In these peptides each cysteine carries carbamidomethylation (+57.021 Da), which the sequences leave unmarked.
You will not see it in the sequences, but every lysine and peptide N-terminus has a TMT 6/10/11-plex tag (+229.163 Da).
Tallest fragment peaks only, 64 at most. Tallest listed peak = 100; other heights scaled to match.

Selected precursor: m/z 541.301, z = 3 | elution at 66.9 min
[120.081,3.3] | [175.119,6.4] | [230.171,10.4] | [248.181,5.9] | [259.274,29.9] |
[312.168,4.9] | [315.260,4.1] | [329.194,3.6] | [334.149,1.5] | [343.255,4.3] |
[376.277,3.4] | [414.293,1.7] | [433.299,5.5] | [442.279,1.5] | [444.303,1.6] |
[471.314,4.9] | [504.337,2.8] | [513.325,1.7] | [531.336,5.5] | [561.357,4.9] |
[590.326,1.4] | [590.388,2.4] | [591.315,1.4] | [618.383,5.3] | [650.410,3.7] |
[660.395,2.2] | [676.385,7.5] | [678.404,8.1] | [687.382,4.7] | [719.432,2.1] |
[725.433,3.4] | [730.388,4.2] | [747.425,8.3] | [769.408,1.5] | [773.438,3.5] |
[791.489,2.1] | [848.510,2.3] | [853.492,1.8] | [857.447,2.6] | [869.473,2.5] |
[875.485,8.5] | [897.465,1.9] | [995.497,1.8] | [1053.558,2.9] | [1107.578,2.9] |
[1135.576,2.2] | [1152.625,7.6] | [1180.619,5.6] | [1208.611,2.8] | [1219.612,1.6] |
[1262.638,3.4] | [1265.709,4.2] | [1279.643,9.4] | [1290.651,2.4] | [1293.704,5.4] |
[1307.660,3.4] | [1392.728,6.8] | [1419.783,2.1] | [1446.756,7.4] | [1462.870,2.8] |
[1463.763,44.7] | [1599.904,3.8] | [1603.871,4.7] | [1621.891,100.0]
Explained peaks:
mz,ion
120.081,F immonium
175.119,y1
230.171,cleaved tag
312.168,y3-NH3
315.260,a1
329.194,y3
343.255,b1
414.293,b2
442.279,y4
471.314,b3
590.388,a4
618.383,b4
725.433,y7
769.408,b5
853.492,y8
869.473,a6
897.465,b6
1152.625,a9
1180.619,b9
1208.611,y11
1265.709,a10
1279.643,y12
1293.704,b10
1621.891,p
Top hit: LAGFEQPSVLPGR and a sodium ion in place of a proton (+21.982 Da), position not fixed by the fragments
Certainty: strong
Could also be: none found
Organism: Bacillus subtilis

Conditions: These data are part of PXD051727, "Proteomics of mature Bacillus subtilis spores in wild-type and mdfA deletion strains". Biological source: Bacillus subtilis PY79. Experimental condition: strain: PY79; material: mature spores; extract: high pH reversed-phase peptide fraction; fraction: 6. The peptides result from digestion with trypsin. Tandem mass spectra were obtained on Orbitrap Fusion.